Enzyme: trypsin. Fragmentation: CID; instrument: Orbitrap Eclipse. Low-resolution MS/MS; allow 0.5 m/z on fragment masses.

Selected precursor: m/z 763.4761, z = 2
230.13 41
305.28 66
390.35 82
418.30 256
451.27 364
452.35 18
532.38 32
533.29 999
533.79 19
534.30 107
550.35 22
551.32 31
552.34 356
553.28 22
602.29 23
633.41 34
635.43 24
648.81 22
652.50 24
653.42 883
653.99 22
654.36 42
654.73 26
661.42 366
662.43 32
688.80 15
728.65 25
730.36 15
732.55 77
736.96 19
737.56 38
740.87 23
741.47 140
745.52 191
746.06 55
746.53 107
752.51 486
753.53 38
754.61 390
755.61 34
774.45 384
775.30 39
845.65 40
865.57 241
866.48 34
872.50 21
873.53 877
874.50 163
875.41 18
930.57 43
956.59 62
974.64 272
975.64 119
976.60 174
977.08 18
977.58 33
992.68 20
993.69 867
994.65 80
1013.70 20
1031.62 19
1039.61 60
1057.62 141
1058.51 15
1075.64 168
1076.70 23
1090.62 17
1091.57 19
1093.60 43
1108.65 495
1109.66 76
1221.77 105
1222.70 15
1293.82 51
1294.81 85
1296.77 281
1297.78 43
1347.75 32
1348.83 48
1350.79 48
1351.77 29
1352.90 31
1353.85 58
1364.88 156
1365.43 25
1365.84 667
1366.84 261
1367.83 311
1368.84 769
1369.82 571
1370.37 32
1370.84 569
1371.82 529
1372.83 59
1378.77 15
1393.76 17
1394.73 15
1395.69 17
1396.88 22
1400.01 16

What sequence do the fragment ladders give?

Precursor (2+) at m/z 763.4761: neutral mass 1524.938 Da.

With water plus a proton (19.018) as the starting point, the y ladder from the C-terminus reads:
y1 451.27: +432.25 = K(+304.21)
y2 552.34: +101.07 = T
y3 653.42: +101.08 = T
y4 752.51: +99.09 = V
y5 865.57: +113.06 = L/I
y6 993.69: +128.12 = Q
y7 1108.65: +114.96 = D
MH+ minus the last y ion: 417.29 = L/I with the terminal +304.21

With a proton (1.007) as the starting point, the b ladder from the N-terminus reads:
b1 418.30: +417.29 = L/I with the terminal +304.21
b2 533.29: +114.99 = D
b3 661.42: +128.13 = Q
b4 774.45: +113.03 = L/I
b5 873.53: +99.08 = V
b6 974.64: +101.11 = T
b7 1075.64: +101.00 = T
Remainder from the last b ion to MH+ minus water: 432.29 = K(+304.21)

With a calculated mass of 1524.937 Da, [+304.2071]-LDQLVTTK[+304.2071] is the matched peptide. The ladders do not distinguish L from I.

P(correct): 99%
Peak assignments:
533.29	b2
653.42	y3
873.53	b5
993.69	y6
1108.65	y7
752.51	y4
754.61	p-H2O 2+
774.45	b4
661.42	b3
451.27	y1
552.34	y2
974.64	b6
418.30	b1
865.57	y5
976.60	y6-NH3
1075.64	b7
874.50	b5 13C
1057.62	b7-H2O
390.35	a1
994.65	y6 13C
1109.66	y7 13C
956.59	b6-H2O
775.30	b4 13C
753.53	y4 13C
633.41	a3
866.48	y5 13C
662.43	b3 13C
635.43	y3-H2O
1076.70	b7 13C
553.28	y2 13C
452.35	y1 13C
1090.62	y7-H2O